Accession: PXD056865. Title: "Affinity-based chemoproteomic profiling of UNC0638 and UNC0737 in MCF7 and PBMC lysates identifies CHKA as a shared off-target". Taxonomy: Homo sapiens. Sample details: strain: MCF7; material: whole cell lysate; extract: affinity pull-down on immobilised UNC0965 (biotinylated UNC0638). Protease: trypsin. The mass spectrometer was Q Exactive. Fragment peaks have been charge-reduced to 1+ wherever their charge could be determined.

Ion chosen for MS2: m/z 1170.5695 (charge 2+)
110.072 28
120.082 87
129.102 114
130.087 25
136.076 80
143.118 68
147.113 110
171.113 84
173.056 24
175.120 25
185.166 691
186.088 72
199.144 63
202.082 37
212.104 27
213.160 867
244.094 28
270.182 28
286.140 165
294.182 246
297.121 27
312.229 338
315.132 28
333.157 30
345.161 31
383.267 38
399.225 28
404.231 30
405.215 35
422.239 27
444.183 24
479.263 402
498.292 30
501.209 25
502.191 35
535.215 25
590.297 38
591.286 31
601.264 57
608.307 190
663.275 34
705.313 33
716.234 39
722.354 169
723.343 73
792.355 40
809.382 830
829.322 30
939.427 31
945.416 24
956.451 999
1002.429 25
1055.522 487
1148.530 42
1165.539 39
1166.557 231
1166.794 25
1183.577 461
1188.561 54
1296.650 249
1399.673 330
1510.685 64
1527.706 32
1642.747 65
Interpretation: IVVADSNNQCIQVFSNEGQFK (0.99)
Modifications: none
Formula: C101H158N28O34S
Calculated mass: 2339.1216 Da
Matched intensity: 86%
Taxon: Homo sapiens
Precursor neutral mass: 2339.124 Da
Order taken from the database: I1-V2, S6-Q9, C10-I11
Interpreted peaks: 120.082 is imm(F); 129.102 is y1-H2O; 130.087 is y1-NH3; 143.118 is int VA-CO; 147.113 is y1; 171.113 is int VA; 185.166 is a2; 186.088 is int GQ; 199.144 is int VV; 202.082 is int SN; 213.160 is b2; 244.094 is int NE; 270.182 is int VVA; 286.140 is int VAD; 294.182 is y2; 297.121 is int EGQ-H2O; 312.229 is b3; 315.132 is int EGQ; 333.157 is int GQF; 345.161 is int QCI; 383.267 is b4; 404.231 is y3-H2O; 405.215 is y3-NH3; 422.239 is y3; 444.183 is int SNNQ; 479.263 is y4; 498.292 is b5; 590.297 is y5-H2O; 608.307 is y5; 722.354 is y6; 792.355 is y7-NH3; 809.382 is y7; 939.427 is y8-NH3; 956.451 is y8; 1055.522 is y9; 1166.557 is y10-NH3; 1183.577 is y10; 1399.673 is y12